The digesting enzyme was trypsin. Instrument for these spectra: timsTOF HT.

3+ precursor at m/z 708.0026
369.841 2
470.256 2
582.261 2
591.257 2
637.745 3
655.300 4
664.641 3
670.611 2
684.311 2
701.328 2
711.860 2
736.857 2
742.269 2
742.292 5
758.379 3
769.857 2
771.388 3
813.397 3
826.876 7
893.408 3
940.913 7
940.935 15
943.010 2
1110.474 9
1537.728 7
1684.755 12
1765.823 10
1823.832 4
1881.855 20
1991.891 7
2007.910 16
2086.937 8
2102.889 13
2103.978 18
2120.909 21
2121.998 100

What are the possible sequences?
  LQDLDDIKAPDGVDIEHND (99%)

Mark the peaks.
b4 (470.256), y11-H2O++ (582.261), y11++ (591.257), y12++ (655.300), y13++ (711.860), y6 (742.292), b7 (813.397), y15++ (826.876), y17++ (940.935), y10 (1110.474), y14 (1537.728), y16 (1765.823), y18-NH3 (1991.891), precursor (2121.998)

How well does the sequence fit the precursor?
The mass error is -0.1 ppm, as the calculated m/z is 708.0027.

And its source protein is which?
Uncharacterized protein (A0A6M4B9T0, Pseudomonas phage), residues 582 to 600.

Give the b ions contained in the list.
b4 and b7.